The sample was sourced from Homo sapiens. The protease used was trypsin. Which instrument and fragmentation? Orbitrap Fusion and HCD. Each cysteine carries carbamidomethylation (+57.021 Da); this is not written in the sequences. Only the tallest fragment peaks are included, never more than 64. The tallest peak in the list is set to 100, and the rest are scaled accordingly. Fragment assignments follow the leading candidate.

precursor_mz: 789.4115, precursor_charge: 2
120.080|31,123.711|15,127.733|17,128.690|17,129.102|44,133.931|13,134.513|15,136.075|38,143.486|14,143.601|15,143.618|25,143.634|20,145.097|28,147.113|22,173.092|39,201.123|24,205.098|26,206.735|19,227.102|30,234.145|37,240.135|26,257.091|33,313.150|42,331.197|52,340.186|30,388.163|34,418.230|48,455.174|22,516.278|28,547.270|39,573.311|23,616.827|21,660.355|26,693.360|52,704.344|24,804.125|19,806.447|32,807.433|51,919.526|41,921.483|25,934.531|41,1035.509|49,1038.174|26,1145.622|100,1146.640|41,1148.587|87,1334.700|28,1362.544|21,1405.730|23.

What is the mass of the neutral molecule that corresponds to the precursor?
From (m/z − 1.00728) × 2 we get 1576.808 Da.

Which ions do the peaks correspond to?
y1 147.113, y2 234.145, y3 331.197, y4 418.230, y5 547.270, y6 660.355, y9 1035.509, y10 1148.587, y12 1334.700, y13 1405.730, b2 173.092, y1-H2O 129.102, b4-H2O 313.150, a2 145.097, imm. F 120.080

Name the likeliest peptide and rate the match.
#1 TAASVLNNFIESPSK, probability 99%

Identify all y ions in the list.
y1, y2, y3, y4, y5, y6, y9, y10, y12 and y13.

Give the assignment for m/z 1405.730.
m/z 1405.730, ion y13, the last 13 residues (ASVLNNFIESPSK), charge 1+.

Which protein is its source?
Methylcytosine dioxygenase TET2 (TET2, Q6N021), residues 1096 to 1110.

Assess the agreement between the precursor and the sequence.
From the calculated m/z, 789.4121, an error of -0.8 ppm follows.